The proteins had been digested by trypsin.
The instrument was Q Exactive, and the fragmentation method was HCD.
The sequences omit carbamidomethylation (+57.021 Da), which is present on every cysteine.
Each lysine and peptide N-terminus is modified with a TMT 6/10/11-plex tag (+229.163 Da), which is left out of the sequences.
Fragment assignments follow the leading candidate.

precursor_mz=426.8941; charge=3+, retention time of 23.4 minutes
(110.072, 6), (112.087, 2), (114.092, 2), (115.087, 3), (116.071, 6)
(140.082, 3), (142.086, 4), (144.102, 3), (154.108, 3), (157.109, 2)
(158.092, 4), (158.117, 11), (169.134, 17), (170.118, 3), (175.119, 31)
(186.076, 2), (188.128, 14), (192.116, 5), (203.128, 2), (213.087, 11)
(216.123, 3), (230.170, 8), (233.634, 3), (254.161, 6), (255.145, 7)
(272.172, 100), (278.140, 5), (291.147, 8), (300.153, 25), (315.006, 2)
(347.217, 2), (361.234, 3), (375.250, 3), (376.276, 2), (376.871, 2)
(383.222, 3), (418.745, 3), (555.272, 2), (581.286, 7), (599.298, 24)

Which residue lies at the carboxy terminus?
It is arginine (R).

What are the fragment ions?
| m/z | ion |
|---|---|
| 175.12 | y1+ |
| 272.17 | y2+ |
| 383.22 | b1+ |
| 192.12 | b1++ |
| 599.30 | b3+ |
| 300.15 | b3++ |
| 157.11 | y1-H2O+ |
| 158.09 | y1-NH3+ |
| 254.16 | y2-H2O+ |
| 255.15 | y2-NH3+ |
| 233.63 | b2-H2O++ |
| 581.29 | b3-H2O+ |
| 291.15 | b3-H2O++ |
| 213.09 | int. DP |
| 110.07 | imm. H |
| 112.09 | imm. R-NH3 |
| 230.17 | cleaved tag |

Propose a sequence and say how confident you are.
H(ox)TDPVPDPR - 90%

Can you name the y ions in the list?
y1 and y2.

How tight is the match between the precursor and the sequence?
Calculated m/z: 426.8928; error: +2.9 ppm.

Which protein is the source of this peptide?
Sarcoplasmic/endoplasmic reticulum calcium ATPase 1 (Atp2a1, Q8R429), residues 190 to 198 (not unique: other genes encoding it, 1).